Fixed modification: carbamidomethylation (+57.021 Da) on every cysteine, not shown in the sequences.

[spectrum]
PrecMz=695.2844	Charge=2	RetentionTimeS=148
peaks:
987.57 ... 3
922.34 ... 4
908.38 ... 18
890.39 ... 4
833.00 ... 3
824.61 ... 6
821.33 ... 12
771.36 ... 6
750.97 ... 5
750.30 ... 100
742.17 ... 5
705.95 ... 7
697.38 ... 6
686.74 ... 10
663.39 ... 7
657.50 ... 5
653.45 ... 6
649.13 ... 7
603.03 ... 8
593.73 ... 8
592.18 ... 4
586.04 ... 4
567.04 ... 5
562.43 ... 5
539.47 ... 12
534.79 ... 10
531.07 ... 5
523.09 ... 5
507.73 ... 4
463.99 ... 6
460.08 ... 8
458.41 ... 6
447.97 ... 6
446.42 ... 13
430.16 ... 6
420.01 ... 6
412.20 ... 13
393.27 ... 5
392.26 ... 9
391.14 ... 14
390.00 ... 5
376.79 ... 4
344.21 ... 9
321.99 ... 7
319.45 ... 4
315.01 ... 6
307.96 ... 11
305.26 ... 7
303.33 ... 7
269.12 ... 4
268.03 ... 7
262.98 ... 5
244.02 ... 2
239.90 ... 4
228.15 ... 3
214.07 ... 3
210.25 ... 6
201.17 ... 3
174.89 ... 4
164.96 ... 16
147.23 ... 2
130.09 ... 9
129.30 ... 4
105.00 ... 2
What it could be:
1. SSM[Oxidation]CSAPSSSSSAK - firm, 99%
PTMs: oxidation on M3
Theoretical neutral mass: 1388.5548 Da
Error: -0.4 ppm
Explained intensity: 34%
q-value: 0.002
Assigned peaks: y3 = 305.26, y8 = 750.30, y9 = 821.33, y10 = 908.38, y11++ = 534.79, b3 = 321.99, y1-NH3 = 130.09, y2-NH3 = 201.17, y10-H2O = 890.39, b4-H2O = 463.99

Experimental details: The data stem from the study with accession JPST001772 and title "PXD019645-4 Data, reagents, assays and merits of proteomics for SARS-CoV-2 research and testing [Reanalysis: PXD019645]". Cell lysates digested, fractionated, analysed by LC-MS/MS on an Orbitrap Fusion Lumos. Enzymatic digestion was performed using trypsin. Mass spectrometer used: Orbitrap Fusion Lumos. Fragments were measured at unit resolution, so match them within 0.5 m/z.